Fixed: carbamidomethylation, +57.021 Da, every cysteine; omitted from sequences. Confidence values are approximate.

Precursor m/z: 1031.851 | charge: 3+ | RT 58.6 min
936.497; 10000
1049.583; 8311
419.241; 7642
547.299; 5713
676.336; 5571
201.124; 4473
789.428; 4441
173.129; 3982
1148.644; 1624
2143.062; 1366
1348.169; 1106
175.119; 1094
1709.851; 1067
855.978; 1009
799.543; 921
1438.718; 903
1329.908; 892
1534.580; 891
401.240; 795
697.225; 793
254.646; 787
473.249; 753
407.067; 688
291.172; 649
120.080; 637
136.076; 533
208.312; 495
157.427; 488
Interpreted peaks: 175.119 y_1 +R, 419.241 y_3 +PF, 547.299 y_4 +Q, 676.336 y_5 +E, 789.428 y_6 +L, 936.497 y_7 +F, 1049.583 y_8 +I, 1148.644 y_9 +V, 201.124 b_2 +SL, 401.240 b_4 +LS, 173.129 a_2, 120.080 Imm-F, 136.076 Imm-Y
Match: SLLSPSYYHSFGVTENYVIFLEQPFR 0.90
Modifications: none
Bond coverage: 10 of 25
From protein: Beta,beta-carotene 15,15'-dioxygenase (BCO1, Q9HAY6)
Location: 229-254
Taxon: Homo sapiens
Precursor neutral mass: 3092.531 Da
Stretches of unproven order: S1-L2, L3-S4, P5-Y17, P24-F25

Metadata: The sample was taken from Homo sapiens. Enzyme used for proteolysis: trypsin. Peptides were fragmented with HCD.